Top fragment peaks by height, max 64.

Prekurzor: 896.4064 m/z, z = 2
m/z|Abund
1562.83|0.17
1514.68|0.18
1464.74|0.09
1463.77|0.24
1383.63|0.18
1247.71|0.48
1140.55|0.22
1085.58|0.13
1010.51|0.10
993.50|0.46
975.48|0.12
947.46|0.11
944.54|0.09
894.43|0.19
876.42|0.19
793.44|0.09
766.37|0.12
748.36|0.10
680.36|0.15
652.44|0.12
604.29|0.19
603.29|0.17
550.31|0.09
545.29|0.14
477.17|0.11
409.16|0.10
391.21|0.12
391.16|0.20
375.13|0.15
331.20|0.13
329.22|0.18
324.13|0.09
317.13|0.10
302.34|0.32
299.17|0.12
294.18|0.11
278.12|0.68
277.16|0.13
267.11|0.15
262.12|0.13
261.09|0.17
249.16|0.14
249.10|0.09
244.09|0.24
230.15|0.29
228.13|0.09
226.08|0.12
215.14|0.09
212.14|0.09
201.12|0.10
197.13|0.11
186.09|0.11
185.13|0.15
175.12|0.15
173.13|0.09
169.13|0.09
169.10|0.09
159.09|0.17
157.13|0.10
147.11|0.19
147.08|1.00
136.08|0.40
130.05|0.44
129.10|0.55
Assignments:
m/z 147.08: y1 +Q
m/z 278.12: y2 +M
m/z 409.16: y3 +M
m/z 267.11: b2 +EH
m/z 324.13: b3 +G
m/z 766.37: b7
m/z 894.43: b8 +Q
m/z 993.50: b9 +V
m/z 1140.55: b10 +F
m/z 1383.63: b12 +NE
m/z 1514.68: b13 +M
m/z 130.05: y1-NH3
m/z 261.09: y2-NH3
m/z 249.10: b2-H2O
m/z 748.36: b7-H2O
m/z 876.42: b8-H2O
m/z 975.48: b9-H2O
m/z 375.13: int. NEM
m/z 391.16: int. FNE
Top candidate: EHGITLDQVFNEMMQ
Conf.: 99%
Mods: none
Formula: C76H118N20O26S2
Calculated mass: 1790.7968 Da
Cleavages seen: 9 of 14
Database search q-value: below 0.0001
Protein: Uncharacterized protein (QR46_2301, A0A132NUG6)
Location: 111-125
Precursor neutral mass: 1790.798 Da
Residues whose order the peaks leave open: E1-H2, I4-D7, N11-E12

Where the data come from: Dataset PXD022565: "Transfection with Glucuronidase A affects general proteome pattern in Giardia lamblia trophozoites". The specimen is from Giardia duodenalis assemblage B. The study tests how stable transfection with a plasmid expressing a foreign gene (E. coli glucuronidase A, GusA, with a puromycin resistance marker) changes the whole proteome of Giardia lamblia WBC6 trophozoites. Untransfected and GusA-transfected trophozoites were compared by label-free shotgun proteomics with three biological replicates each and three repeat injections. The digestion used trypsin. Acquired on Q Exactive HF with HCD.